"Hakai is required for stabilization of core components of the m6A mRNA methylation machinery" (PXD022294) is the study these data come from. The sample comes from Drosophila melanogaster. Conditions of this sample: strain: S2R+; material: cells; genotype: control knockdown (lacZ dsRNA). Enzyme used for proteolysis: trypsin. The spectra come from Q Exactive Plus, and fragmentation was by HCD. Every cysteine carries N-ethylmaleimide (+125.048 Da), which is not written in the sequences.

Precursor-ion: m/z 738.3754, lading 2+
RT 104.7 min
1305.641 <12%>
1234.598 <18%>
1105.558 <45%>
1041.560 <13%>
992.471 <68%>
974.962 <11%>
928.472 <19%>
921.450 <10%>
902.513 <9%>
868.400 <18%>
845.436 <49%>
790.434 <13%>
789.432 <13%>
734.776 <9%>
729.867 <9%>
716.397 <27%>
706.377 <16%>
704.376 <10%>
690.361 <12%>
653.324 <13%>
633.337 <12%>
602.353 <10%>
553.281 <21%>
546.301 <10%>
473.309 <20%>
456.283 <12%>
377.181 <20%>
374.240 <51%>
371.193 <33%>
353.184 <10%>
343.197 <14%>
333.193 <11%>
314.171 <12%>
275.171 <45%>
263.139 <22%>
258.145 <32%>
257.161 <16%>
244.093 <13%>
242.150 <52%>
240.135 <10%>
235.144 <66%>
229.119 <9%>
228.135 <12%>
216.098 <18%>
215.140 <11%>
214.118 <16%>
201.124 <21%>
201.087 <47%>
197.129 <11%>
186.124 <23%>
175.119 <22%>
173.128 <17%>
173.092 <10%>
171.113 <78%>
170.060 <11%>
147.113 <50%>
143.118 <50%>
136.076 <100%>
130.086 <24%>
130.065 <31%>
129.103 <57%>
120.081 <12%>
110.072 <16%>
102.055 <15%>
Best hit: GLAELM[+15.9949]ENEVVQK - 0.99
Mods: oxidation on M6; Formula: C62H106N16O23S; Calculated monoisotopic mass: 1474.7337 Da; Cleavages seen: 11 of 12; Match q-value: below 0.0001; Protein match: CCR4-NOT transcription complex subunit 4 (Cnot4, M9PB92); Location: 839-851; Stretches of unproven order: G1-L2
Ions assigned: 147.113 y1, 275.171 y2, 374.240 y3, 473.309 y4, 602.353 y5, 716.397 y6, 845.436 y7, 992.471 y8, 1105.558 y9, 553.281 y9(2+), 1234.598 y10, 1305.641 y11, 653.324 y11(2+), 171.113 b2, 242.150 b3, 371.193 b4, 129.103 y1-H2O, 130.086 y1-NH3, 257.161 y2-H2O, 258.145 y2-NH3, 456.283 y4-NH3, 928.472 y8-CH4SO, 1041.560 y9-CH4SO, 353.184 b4-H2O, 143.118 a2, 343.197 a4, 706.377 precursor-CH4SO(2+), 729.867 precursor-NH3(2+), 173.092 int AE-CO, 201.087 int AE, 201.124 int EV-CO, 216.098 int EN-CO, 228.135 int VQ, 229.119 int EV, 244.093 int EN, 314.171 int LAE, 102.055 imm(E)